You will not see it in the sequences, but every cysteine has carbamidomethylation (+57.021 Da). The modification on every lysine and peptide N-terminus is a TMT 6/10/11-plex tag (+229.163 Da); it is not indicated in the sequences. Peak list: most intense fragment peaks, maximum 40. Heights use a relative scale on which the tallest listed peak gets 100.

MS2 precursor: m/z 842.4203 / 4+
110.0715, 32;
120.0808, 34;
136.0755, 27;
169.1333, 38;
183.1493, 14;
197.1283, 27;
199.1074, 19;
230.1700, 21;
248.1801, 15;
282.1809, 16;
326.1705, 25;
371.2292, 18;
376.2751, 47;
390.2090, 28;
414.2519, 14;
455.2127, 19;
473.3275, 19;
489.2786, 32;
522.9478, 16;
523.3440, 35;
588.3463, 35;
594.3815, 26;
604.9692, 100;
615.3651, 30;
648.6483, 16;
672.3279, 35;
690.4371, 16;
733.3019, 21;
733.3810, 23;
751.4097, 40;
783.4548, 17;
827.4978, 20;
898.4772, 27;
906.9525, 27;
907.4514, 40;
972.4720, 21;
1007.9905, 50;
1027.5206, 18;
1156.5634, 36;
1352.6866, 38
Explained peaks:
y3 390.2090
y4 489.2786
y5 588.3463
y6 751.4097
y7 898.4772
y8 1027.5206
y9 1156.5634
y11 1352.6866
b4 690.4371
b5 827.4978
b5 2+ 414.2519
b12 3+ 522.9478
b14 2+ 906.9525
b14 3+ 604.9692
b15 2+ 972.4720
b15 3+ 648.6483
b16 2+ 1007.9905
b16 3+ 672.3279
internal PV-CO 169.1333
internal PV 197.1283
internal PVE 326.1705
internal PVEE 455.2127
Imm-H 110.0715
Imm-F 120.0808
Imm-Y 136.0755
whole tag 230.1700
b14 2+ isotope 907.4514
Sequence: LVFTHPFEAGHTMDMAPVEEFYVVSQR
P(correct): 99%
Other possibilities: n/a
Modifications: only the fixed ones; Chemical formula: C151[13C]4H229N36[15N]O43S2; Calculated mass: 3365.6416 Da; Bond coverage: 13 of 26; From protein: DUF4198 domain-containing protein (DQK91_18590, A0A6P1ZCS2); Residues the ladder does not order: L1-T4, P6-T12, M13-D14, P17-V18, S25-R27

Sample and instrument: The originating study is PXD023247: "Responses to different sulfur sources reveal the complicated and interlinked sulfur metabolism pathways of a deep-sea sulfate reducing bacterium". Sample species: Oceanidesulfovibrio marinus. Sample conditions: run type: fraction series; strain: CS1; material: cells. Proteins were subjected to digestion with trypsin. Measured on Q Exactive Plus (HCD).